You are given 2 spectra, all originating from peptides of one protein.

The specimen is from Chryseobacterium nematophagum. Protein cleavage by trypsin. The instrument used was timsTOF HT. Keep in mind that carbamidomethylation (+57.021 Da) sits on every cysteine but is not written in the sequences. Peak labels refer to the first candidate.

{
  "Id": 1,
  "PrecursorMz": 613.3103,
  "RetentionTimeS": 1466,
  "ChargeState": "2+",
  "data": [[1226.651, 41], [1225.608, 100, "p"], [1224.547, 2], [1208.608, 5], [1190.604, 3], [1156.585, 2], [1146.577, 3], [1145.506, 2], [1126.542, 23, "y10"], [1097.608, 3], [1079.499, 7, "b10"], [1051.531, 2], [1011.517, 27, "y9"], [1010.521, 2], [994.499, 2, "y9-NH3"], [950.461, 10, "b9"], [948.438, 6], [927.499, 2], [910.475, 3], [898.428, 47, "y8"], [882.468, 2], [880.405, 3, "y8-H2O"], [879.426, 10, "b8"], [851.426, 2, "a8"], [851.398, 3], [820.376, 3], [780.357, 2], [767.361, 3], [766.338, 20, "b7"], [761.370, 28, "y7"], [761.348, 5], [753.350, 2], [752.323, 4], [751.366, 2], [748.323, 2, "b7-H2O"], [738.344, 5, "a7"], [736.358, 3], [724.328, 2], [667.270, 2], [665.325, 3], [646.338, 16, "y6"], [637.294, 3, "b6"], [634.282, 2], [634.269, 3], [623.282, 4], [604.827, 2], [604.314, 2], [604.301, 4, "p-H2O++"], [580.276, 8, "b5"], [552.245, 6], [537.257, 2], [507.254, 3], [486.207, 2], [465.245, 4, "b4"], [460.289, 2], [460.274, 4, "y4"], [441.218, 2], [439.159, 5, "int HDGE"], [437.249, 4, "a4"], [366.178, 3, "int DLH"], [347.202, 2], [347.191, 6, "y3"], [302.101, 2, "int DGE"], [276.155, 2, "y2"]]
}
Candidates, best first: {"VDLHDGEIAEK": "99%"}

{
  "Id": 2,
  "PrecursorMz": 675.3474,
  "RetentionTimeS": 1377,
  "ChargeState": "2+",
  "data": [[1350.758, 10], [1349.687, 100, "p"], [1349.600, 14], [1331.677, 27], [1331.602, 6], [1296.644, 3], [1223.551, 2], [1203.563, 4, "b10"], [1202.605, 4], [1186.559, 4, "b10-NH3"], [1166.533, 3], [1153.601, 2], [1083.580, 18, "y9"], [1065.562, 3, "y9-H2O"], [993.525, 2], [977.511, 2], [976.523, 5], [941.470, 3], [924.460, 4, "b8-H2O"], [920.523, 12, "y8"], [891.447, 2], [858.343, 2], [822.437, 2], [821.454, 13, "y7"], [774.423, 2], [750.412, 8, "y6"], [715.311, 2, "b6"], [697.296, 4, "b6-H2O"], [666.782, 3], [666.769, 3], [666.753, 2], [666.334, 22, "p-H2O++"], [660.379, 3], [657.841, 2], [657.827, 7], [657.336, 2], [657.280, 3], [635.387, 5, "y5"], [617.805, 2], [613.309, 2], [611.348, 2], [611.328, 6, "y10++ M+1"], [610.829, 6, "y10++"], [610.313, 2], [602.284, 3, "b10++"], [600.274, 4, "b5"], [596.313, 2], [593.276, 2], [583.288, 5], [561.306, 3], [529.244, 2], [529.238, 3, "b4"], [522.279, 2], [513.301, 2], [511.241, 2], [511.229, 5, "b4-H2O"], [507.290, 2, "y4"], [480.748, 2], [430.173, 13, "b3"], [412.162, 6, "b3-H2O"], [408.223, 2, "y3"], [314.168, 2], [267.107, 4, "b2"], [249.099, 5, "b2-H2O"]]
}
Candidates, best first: {"EHYVADKVFNK": "99%"}

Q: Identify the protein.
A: S-adenosylmethionine synthase (metK, A0A3M7LEA7).

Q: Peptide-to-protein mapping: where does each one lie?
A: VDLHDGEIAEK (340-350), EHYVADKVFNK (385-395).

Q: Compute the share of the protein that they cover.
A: 22 of the 426 residues, or 5%.